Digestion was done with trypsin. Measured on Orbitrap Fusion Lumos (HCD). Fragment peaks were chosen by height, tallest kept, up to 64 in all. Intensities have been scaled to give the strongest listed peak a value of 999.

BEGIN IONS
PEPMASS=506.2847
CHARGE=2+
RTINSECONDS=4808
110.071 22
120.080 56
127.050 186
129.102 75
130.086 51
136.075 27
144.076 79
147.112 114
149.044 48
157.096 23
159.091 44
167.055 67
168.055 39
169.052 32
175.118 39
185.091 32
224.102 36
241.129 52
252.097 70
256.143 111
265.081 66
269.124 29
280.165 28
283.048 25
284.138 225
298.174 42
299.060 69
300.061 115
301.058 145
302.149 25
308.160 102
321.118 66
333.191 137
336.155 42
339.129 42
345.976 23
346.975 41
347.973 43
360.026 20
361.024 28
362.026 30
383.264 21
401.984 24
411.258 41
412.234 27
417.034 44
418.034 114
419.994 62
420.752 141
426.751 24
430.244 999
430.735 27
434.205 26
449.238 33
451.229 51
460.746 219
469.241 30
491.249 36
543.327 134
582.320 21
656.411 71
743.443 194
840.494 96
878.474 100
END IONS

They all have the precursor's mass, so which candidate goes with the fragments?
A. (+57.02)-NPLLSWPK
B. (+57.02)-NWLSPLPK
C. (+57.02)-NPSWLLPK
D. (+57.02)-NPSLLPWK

Final answer: D, (+57.02)-NPSLLPWK.

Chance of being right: 85%
Peak assignments: y1-H2O = 129.102 | y1-NH3 = 130.086 | a1 = 144.076 | y1 = 147.112 | internal-PS-CO = 157.096 | immonium W = 159.091 | internal-PS = 185.091 | a2 = 241.129 | b2-NH3 = 252.097 | internal-PW-CO = 256.143 | b2 = 269.124 | internal-PSL-H2O = 280.165 | internal-PW = 284.138 | internal-PSL = 298.174 | y2 = 333.191 | b3-NH3 = 339.129 | internal-PSLL = 411.258 | y7-NH3 2+ = 412.234 | y7 2+ = 420.752 | y3 = 430.244 | b4-H2O = 451.229 | b4 = 469.241 | y4 = 543.327 | b5 = 582.320 | y5 = 656.411 | y6 = 743.443 | y7 = 840.494